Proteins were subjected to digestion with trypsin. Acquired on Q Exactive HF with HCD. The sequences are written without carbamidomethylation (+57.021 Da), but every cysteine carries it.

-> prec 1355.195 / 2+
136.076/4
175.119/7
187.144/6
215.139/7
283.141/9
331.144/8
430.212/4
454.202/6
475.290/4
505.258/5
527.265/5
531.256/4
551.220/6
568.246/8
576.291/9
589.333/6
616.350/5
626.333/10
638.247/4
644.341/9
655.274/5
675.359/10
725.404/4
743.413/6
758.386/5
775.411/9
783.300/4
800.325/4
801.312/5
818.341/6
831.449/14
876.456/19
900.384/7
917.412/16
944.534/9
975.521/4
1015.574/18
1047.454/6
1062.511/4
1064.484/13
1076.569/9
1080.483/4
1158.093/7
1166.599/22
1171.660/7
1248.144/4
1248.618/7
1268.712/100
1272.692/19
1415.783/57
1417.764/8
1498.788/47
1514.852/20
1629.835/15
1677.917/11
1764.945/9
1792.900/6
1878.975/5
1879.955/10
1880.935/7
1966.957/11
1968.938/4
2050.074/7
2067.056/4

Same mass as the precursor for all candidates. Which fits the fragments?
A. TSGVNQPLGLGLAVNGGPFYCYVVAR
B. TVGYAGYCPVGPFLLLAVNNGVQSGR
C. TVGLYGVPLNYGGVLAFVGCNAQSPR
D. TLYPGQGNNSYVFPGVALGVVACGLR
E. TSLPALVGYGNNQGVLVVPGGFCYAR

Candidate D, TLYPGQGNNSYVFPGVALGVVACGLR.

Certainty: almost certain, 99%
Labelled peaks:
mz,ion
1268.712,y13
1415.783,y14
1166.599,y23 2+
1514.852,y15
1015.574,y10
831.449,y8
1677.917,y16
675.359,y6
283.141,PGQ internal
576.291,y5
1764.945,y17
944.534,y9
568.246,PGQGNN internal
331.144,VAC internal
215.139,b2
175.119,y1
2050.074,y20
1158.093,y23-NH3 2+
1171.660,y12
454.202,PGQGN internal
187.144,a2
505.258,y4
136.076,Y immonium
430.212,VVAC internal